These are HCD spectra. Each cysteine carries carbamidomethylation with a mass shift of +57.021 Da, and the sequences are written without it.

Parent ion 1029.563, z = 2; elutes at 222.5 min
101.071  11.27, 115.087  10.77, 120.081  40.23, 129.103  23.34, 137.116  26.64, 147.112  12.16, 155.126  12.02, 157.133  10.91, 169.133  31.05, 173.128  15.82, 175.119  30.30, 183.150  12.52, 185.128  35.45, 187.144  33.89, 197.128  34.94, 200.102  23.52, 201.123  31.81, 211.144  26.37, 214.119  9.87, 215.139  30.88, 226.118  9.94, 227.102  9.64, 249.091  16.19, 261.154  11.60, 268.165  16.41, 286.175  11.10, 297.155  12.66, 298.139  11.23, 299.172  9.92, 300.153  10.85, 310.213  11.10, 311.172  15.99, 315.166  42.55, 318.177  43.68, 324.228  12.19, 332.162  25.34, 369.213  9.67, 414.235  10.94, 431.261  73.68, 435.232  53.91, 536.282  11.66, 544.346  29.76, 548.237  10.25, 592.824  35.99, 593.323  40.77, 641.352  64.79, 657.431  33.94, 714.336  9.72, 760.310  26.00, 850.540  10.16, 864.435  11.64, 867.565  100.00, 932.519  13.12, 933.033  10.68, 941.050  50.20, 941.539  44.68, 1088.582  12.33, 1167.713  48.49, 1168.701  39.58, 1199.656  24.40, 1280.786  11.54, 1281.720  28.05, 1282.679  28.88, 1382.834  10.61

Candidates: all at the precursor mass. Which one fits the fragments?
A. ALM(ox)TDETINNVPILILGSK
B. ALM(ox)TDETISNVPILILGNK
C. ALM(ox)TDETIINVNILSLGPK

ALM(ox)TDETISNVPILILGNK, labeled B. Per candidate, the matched b and y ions number 6 for A, 12 for B and 6 for C.

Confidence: 99%
Labelled peaks: y8 867.57; y4 431.26; y11 1167.71; y3 318.18; int(ISN) 315.17; b2 185.13; y6 657.43; y5 544.35; b7-H2O 760.31; b3 332.16; y1-H2O 129.10; b3-CH4SO 268.17; int(NVP) 311.17; int(ISN-H2O) 297.16; int(PIL) 324.23; y1 147.11; y2 261.15; y12 1280.79; int(VPI) 310.21; y4-NH3 414.24; a2 157.13; b5 548.24; y8-NH3 850.54; b4-CH4SO 369.21